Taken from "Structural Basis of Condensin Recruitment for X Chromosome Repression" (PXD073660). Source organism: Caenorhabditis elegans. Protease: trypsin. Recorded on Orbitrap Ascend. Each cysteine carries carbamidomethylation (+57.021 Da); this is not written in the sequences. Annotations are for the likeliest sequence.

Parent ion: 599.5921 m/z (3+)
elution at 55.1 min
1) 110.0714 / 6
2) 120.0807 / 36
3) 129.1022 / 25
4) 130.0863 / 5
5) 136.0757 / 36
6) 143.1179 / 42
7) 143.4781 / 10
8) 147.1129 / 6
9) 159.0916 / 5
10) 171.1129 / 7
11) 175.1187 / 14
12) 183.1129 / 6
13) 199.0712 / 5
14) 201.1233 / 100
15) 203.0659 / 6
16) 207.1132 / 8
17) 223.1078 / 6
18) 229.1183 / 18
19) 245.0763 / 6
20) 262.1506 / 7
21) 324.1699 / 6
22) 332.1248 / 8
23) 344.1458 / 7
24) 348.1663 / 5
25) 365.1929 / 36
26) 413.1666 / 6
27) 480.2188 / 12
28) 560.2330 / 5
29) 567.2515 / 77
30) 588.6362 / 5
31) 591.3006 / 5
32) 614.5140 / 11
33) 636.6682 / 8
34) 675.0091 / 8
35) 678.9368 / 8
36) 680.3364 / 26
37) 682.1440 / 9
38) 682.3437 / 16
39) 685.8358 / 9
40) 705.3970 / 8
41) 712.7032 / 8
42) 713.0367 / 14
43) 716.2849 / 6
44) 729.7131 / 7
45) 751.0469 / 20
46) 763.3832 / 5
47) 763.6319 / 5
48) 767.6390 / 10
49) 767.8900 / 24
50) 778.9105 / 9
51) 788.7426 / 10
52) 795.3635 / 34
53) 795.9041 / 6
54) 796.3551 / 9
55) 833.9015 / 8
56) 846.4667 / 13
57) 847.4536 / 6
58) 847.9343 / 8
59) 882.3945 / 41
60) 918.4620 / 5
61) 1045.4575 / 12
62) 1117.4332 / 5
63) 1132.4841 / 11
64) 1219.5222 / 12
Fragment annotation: a2 at 201.1233; y4 at 567.2515; y7 at 882.3945; Y immonium at 136.0757; y2 at 365.1929; F immonium at 120.0807; y6 at 795.3635; y5 at 680.3364; b2 at 229.1183; y1 at 175.1187; y10 at 1219.5222; y3 at 480.2188; y8 at 1045.4575; y9 at 1132.4841; b3 at 344.1458; b4-H2O at 413.1666; int. DS at 203.0659; b5-H2O at 560.2330; b10 at 1117.4332; y2-NH3 at 348.1663; W immonium at 159.0916
Assignment: DIDSFSSYSDISDW[+3.9949]R - fairly confident
Mods: oxidation to kynurenine on W14 | Precursor mass error: +0.4 ppm | Bonds covered: 12 of 14 | Source protein: Condensin complex subunit 1 (dpy-28, Q9U2M1) | Protein's organism: Caenorhabditis elegans | Order not shown by the fragments: D1-I2, S4-F5